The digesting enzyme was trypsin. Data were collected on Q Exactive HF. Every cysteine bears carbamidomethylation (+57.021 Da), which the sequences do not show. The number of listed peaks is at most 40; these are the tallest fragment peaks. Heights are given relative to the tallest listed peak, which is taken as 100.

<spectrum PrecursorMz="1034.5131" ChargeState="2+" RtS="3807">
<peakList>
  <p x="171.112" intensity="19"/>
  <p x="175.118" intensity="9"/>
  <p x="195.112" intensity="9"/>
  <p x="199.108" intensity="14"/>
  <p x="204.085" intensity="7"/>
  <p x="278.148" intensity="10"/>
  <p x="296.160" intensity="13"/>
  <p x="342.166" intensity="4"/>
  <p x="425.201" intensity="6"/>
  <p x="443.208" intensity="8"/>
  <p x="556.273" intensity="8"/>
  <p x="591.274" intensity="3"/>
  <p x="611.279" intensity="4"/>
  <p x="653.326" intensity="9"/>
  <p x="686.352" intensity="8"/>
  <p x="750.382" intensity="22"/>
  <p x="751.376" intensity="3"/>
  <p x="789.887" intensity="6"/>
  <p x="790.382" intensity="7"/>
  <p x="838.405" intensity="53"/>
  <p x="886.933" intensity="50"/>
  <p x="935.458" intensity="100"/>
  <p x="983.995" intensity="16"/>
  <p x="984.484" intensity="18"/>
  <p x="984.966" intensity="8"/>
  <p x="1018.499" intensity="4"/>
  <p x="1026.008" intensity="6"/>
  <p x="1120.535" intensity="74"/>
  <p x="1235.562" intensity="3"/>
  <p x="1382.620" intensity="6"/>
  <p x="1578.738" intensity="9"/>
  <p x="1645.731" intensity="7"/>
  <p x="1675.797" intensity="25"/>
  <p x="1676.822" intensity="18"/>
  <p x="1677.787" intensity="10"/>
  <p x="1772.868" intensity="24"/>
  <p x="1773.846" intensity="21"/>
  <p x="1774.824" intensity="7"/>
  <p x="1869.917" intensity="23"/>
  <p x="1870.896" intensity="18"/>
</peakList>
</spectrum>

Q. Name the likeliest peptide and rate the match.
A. {"TPPPPPVFDPSSYPTGQQR": "almost certain"}

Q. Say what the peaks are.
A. 171.112 = a2 | 175.118 = y1 | 195.112 = internal PP | 199.108 = b2 | 278.148 = b3-H2O | 296.160 = b3 | 556.273 = internal PPVFD | 653.326 = internal PPPVFD | 686.352 = y6 | 789.887 = y14++ | 790.382 = y14++ isotope | 838.405 = y15++ | 886.933 = y16++ | 935.458 = y17++ | 983.995 = y18++ | 1026.008 = precursor-NH3++ | 1120.535 = y10 | 1235.562 = y11 | 1382.620 = y12 | 1578.738 = y14 | 1675.797 = y15 | 1772.868 = y16 | 1869.917 = y17

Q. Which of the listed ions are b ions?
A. b2 and b3.

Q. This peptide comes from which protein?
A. HTH La-type RNA-binding domain-containing protein (A0A7M7R1T2), residues 278 to 296 (other genes whose proteins hold it: 3).